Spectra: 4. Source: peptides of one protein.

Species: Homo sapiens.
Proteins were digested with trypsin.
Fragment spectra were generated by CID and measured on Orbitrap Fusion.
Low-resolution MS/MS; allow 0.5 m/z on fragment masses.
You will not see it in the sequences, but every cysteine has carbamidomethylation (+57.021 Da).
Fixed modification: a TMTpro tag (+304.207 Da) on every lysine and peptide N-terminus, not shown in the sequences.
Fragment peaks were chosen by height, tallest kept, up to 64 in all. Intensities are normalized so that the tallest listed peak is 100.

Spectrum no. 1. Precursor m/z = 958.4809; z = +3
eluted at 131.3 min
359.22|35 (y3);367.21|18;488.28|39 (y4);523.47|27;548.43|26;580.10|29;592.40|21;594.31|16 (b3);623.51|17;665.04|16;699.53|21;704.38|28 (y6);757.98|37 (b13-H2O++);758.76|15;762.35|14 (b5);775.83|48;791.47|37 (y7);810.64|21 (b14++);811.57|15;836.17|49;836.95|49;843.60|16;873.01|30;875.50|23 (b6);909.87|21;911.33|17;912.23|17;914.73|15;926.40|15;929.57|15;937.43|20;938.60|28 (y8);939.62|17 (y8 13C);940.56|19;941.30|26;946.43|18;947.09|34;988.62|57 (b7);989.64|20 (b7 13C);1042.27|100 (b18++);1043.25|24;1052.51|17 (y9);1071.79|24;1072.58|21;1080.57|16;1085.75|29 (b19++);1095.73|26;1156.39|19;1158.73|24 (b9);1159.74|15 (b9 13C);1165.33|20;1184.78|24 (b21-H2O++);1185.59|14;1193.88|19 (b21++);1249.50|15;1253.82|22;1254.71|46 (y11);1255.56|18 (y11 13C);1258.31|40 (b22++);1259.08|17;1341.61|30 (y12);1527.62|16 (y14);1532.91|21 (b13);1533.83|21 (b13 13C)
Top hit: SSDPALIGLSTSVSDSNFSSEEPSR
Certainty: 0.99

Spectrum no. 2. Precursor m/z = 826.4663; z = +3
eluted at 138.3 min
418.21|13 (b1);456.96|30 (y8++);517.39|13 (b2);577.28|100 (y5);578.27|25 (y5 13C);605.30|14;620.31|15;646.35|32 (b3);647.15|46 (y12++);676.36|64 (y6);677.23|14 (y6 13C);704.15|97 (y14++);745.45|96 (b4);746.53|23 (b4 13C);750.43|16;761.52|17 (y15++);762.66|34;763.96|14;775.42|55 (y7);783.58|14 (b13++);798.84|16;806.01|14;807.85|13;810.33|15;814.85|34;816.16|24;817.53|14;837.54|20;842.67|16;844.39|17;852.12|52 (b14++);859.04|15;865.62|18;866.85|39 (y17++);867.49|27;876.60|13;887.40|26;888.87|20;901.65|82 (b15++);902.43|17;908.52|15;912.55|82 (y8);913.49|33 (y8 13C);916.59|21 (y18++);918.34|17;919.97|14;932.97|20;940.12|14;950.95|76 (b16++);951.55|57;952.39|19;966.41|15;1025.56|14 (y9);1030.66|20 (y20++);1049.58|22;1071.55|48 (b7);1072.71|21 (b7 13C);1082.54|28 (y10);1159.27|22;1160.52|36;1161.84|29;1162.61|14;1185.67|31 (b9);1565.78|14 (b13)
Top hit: LVEVPNDGGPLGIHVVPFSAR
Certainty: 0.99

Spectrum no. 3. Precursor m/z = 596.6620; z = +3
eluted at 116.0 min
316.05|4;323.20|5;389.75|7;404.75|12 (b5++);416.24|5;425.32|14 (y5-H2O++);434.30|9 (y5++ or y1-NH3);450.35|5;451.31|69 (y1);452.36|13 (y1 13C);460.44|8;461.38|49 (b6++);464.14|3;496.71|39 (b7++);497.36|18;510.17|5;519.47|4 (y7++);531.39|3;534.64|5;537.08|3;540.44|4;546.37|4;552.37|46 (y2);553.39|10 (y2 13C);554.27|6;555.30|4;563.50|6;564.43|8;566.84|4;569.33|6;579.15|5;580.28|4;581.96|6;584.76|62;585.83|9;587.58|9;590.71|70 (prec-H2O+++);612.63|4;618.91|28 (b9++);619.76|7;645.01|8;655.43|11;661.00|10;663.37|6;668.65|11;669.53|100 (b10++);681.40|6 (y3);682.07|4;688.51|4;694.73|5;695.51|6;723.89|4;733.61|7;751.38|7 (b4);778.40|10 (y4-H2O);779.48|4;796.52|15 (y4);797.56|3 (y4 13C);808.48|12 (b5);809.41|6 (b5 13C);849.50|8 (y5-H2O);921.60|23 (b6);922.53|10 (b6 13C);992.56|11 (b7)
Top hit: SMDLGIADETK
Certainty: 0.99

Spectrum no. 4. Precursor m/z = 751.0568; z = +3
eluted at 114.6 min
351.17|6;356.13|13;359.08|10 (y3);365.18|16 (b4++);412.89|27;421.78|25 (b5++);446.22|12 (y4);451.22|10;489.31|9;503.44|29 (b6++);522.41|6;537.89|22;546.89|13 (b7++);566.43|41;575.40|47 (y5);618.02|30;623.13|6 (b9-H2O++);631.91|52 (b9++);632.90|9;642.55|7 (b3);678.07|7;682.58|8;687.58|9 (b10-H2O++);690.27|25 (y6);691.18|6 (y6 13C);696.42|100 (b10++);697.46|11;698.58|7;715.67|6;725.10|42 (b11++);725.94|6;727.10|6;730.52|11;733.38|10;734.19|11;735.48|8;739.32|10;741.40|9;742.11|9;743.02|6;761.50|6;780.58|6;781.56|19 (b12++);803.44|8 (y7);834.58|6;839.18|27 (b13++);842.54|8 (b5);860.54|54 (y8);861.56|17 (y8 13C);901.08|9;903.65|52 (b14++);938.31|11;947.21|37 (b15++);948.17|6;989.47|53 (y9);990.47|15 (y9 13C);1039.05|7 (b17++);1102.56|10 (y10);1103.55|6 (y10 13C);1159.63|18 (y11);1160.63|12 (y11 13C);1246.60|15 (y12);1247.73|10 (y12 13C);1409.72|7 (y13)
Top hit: ISHSLYSGIEGLDESPSR
Certainty: 0.99

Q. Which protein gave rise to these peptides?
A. Partitioning defective 3 homolog (PARD3, Q8TEW0).

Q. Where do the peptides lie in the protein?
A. SSDPALIGLSTSVSDSNFSSEEPSR (143-167), LVEVPNDGGPLGIHVVPFSAR (274-294), ISHSLYSGIEGLDESPSR (714-731), SMDLGIADETK (852-862).

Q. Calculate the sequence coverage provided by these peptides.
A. 6% of the sequence (75 out of 1356 residues).